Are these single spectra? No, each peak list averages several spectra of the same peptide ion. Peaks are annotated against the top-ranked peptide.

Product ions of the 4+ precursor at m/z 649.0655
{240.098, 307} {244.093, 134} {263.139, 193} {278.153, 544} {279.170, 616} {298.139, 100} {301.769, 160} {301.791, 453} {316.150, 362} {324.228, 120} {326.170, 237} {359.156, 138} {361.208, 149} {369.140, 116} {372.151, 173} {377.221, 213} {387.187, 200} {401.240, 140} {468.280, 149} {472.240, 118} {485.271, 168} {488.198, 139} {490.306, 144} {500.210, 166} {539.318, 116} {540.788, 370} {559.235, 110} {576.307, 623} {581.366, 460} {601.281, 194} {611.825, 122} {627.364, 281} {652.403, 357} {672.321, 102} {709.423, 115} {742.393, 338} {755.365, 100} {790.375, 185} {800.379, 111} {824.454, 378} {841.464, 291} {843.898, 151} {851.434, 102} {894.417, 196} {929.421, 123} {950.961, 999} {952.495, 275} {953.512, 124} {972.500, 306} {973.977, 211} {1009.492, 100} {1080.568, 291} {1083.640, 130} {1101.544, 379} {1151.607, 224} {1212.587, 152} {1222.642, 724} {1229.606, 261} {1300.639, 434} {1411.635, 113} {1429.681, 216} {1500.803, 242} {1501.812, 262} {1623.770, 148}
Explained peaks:
278.153: y2+ +MK
377.221: y3+ +V
490.306: y4+ +L
627.364: y5+ +H
742.393: y6+ +D
841.464: y7+ +V
972.500: y8+ +M
1101.544: y9+ +E
1229.606: y10+ +Q
1300.639: y11+ +A
1429.681: y12+ +E
843.898: y14++ +EQ
485.271: b5+
709.423: b7-NH3+
ID: DLKAGKIT[Phospho]EQEAQEMVDHLVMK
P(correct): 99%
Other candidates: none found
Molecular formula: C107H182N29O39PS2 | Monoisotopic mass: 2592.2329 Da | Backbone bonds with an ion: 13 of 21 | From protein: Formate acetyltransferase 1 (pflB, P09373) | Protein positions: 291-312 | Species: Escherichia coli

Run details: Source species: Escherichia coli. MS/MS fragmentation: HCD.